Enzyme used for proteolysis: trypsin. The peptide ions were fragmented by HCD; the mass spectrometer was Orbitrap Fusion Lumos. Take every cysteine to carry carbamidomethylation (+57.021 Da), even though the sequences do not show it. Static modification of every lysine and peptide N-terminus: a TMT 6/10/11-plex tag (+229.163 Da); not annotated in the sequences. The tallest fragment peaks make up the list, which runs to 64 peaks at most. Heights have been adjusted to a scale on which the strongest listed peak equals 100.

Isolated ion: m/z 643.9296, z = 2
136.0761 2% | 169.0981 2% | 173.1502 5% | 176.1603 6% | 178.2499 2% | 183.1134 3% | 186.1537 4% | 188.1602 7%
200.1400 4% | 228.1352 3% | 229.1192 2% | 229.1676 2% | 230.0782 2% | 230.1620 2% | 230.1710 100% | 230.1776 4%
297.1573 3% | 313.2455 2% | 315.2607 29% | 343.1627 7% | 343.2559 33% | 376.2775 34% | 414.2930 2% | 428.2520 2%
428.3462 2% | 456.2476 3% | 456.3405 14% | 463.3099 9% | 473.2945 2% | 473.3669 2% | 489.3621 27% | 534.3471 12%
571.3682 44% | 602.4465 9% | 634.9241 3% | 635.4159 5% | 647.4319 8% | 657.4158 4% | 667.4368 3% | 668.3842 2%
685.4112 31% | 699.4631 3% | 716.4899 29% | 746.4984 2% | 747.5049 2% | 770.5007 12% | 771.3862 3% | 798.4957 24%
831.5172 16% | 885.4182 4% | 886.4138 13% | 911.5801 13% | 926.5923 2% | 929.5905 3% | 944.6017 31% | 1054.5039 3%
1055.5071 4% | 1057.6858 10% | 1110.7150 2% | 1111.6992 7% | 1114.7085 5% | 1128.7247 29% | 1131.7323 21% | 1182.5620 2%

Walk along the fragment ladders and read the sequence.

Charge 2+ and m/z 643.9296 put the neutral mass of the precursor at 1285.845 Da.

y-ion series, C-terminus onward, starting at 19.018 (water plus a proton):
y1 376.2775: +357.2597 = K(+229.16)
y2 489.3621: +113.0846 = L/I
y3 602.4465: +113.0844 = L/I
y4 716.4899: +114.0434 = N
y5 831.5172: +115.0273 = D
y6 944.6017: +113.0845 = L/I
Final y -> MH+: 342.25 = L/I with the terminal +229.16

b ladder (N-terminus first), start = proton (1.007):
b1 343.2559: +342.2486 = L/I with the terminal +229.16
b2 456.3405: +113.0846 = L/I
b3 571.3682: +115.0277 = D
b4 685.4112: +114.0430 = N
b5 798.4957: +113.0845 = L/I
b6 911.5801: +113.0844 = L/I
The last b ion falls 357.26 short of MH+ minus water, which corresponds to K(+229.16)

Match = ILDNILK, mass (calc.) = 1285.838 Da. The masses do not tell L from I, so that choice is not read from the ladders.

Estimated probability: 0.99
Peak identities: y1 = 376.2775, y2 = 489.3621, y3 = 602.4465, y4 = 716.4899, y5 = 831.5172, y6 = 944.6017, b1 = 343.2559, b2 = 456.3405, b3 = 571.3682, b4 = 685.4112, b5 = 798.4957, b6 = 911.5801, y4-17 = 699.4631, y6-18 = 926.5923, b4-17 = 668.3842, a1 = 315.2607, a2 = 428.3462, a4 = 657.4158, a5 = 770.5007, p-18^2 = 634.9241, p-17^2 = 635.4159, internal NI-28 = 200.1400, internal NI = 228.1352, internal LD = 229.1192, internal DN = 230.0782, internal LDN = 343.1627, internal LDNI = 456.2476, whole tag = 230.1710